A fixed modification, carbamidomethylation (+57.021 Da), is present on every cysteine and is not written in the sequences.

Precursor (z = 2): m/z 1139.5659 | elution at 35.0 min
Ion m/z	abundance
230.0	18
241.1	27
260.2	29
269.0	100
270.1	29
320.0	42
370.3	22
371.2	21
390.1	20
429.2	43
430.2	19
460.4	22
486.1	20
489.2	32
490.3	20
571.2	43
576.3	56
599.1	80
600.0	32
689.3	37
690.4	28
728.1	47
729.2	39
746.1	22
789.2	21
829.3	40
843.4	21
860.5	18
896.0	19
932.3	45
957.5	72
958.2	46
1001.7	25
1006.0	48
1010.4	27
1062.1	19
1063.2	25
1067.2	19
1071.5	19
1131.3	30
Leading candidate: HMCGIETKPYEGSVLSTQLK
Estimated confidence: 99%
Runners-up: n/a
Molecular formula: C98H160N26O32S2
Backbone bonds with an ion: 12 of 19
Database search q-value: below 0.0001
Protein: Nitrite reductase [NAD(P)H] (nasD, P42435)
Location: 302-321
Order taken from the database: H1-M2, P9-E11, G12-V14, T17-Q18, L19-K20
Peak annotations: 241.1 = a2, 260.2 = y2, 269.0 = b2, 370.3 = y3-H2O, 429.2 = b3, 486.1 = b4, 489.2 = y4, 571.2 = a5, 576.3 = y5, 599.1 = b5, 600.0 = b5 M+1, 689.3 = y6, 728.1 = b6, 829.3 = b7, 932.3 = y9, 957.5 = b8, 1062.1 = y19-H2O++, 1131.3 = parent-NH3++

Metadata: Sample species: Bacillus subtilis subsp. subtilis NCIB 3610 = ATCC 6051 = DSM 10. Experimental condition: strain: NCIB 3610; material: pellicle biofilm cells; time: 28 h. Proteolysis: trypsin. Fragmented using HCD. Expect fragment mass errors of up to 0.5 m/z.